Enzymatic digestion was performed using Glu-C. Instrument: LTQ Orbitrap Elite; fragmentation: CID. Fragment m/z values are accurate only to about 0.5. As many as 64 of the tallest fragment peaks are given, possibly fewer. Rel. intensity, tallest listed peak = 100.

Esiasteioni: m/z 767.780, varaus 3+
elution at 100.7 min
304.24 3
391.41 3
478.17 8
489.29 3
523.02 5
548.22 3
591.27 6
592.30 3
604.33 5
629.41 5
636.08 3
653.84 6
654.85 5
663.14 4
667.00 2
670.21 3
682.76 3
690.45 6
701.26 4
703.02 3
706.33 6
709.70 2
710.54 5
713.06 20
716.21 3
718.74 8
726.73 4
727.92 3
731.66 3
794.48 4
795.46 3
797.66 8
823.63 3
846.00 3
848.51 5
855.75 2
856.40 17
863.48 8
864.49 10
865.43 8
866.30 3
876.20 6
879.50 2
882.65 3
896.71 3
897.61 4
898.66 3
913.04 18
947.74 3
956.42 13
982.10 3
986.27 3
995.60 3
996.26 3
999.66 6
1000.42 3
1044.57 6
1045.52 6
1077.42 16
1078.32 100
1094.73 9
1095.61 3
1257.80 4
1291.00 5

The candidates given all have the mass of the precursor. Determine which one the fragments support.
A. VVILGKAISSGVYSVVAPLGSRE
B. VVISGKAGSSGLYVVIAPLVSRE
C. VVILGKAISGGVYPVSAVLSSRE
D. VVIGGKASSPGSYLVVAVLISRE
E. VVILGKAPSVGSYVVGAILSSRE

Option: C; peptide: VVILGKAISGGVYPVSAVLSSRE. The matched b and y ions number 10 for A, 9 for B, 26 for C, 10 for D and 14 for E.

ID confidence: secure
Annotation:
304.24 y(2)
478.17 y(4)
591.27 y(5)
592.30 y(5) isotope
604.33 y(11)(2+)
629.41 b(13)(2+)
653.84 y(12)(2+)
690.45 y(6)
713.06 b(22)-H2O(3+) or b(22)-NH3(3+)
794.48 b(8)
848.51 y(8)
856.40 b(18)(2+)
864.49 b(9)-NH3
913.04 b(19)(2+)
956.42 b(20)(2+)
999.66 b(21)(2+)
1044.57 y(10)
1077.42 b(22)(2+)
1094.73 b(12)
1095.61 b(12) isotope
1257.80 b(13)